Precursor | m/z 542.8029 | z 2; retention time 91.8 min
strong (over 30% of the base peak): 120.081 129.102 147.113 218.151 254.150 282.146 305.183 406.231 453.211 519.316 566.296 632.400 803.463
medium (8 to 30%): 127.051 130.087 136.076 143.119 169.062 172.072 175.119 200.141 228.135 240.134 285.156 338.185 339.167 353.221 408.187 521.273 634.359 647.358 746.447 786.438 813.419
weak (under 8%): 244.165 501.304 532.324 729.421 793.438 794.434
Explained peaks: y1 +K (147.113), y2 +A (218.151), y3 +S (305.183), y4 +T (406.231), y5 +I (519.316), y6 +L (632.400), y7 +N (746.447), y8 +G (803.463), b2 +[Gln->pyro-Glu]-QG (169.062), b3 +I (282.146), b4 +G (339.167), b5 +N (453.211), b6 +L (566.296), y1-H2O (129.102), y1-NH3 (130.087), y2-H2O (200.141), y5-H2O (501.304), y7-NH3 (729.421), y8-NH3 (786.438), a3 (254.150), int. GN (172.072), int. NL (228.135), int. IGN (285.156)
Matches:
1. [Gln->pyro-Glu]-QGIGNLITSAK (very high, 99%)
Modified residues: cyclisation to pyroglutamate on the N-terminus
Precursor mass error: -1.1 ppm
Backbone bonds with an ion: 9 of 10
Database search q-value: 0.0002
Protein's organism: Bombyx mori

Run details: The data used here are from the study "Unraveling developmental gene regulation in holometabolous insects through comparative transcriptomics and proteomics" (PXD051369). Sample source (organism): Bombyx mori. Sample details: material: whole animal; time: pupa, day 3 post-pupation; stage: pupa. The proteins had been digested by trypsin. Instrument = Orbitrap Exploris 480; fragmentation = HCD.